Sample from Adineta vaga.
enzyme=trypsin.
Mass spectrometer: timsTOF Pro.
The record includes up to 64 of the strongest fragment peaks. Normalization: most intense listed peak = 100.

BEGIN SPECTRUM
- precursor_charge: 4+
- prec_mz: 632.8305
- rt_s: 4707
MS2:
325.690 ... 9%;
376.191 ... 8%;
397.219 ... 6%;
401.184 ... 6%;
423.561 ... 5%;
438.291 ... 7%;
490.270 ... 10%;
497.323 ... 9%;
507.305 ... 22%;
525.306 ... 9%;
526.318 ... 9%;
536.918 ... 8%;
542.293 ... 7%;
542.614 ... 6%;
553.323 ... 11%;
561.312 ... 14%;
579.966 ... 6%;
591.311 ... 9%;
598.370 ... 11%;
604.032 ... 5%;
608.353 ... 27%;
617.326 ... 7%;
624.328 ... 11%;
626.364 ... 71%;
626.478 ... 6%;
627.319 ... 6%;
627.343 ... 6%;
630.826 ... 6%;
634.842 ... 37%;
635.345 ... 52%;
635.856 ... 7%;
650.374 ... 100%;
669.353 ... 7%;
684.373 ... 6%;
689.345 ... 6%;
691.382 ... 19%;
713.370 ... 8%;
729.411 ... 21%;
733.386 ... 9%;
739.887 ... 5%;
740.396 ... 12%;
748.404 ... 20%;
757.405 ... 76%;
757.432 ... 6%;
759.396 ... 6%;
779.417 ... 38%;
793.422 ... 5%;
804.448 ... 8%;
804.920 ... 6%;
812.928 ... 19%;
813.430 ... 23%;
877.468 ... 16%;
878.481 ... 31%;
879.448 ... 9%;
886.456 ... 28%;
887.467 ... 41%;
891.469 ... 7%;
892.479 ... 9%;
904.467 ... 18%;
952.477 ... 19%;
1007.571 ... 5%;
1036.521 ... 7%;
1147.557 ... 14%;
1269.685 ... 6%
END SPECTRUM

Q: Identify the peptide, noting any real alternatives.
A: RAPVTTMFENIFDKVEPHLQR (firm)

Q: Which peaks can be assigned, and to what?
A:
  325.69 y5²⁺
  423.56 y10³⁺
  490.27 internal FDKV
  497.32 a5
  507.31 b5-H2O
  525.31 b5
  542.29 y13³⁺
  553.32 y4
  561.31 y9²⁺
  591.31 y14³⁺
  598.37 a6
  608.35 b6-H2O
  626.36 b6
  630.83 b11²⁺
  634.84 y10²⁺
  635.35 y10²⁺+i
  650.37 y5
  691.38 y11²⁺
  729.41 a7
  739.89 y12-NH3²⁺
  748.40 y12²⁺
  757.41 b7
  779.42 y6
  812.93 y13²⁺
  813.43 y13²⁺+i
  877.47 y14-H2O²⁺
  878.48 y7
  886.46 y14²⁺
  904.47 b8
  1147.56 b10

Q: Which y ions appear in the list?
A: y4, y5, y6, y7, y9, y10, y11, y12, y13 and y14.

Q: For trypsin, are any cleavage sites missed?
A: Yes; the enzyme missed 2, after R1 and K14.

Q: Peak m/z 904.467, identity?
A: The peak at m/z 904.467 comes from b8, that is, the first 8 residues (RAPVTTMF), charge 1+.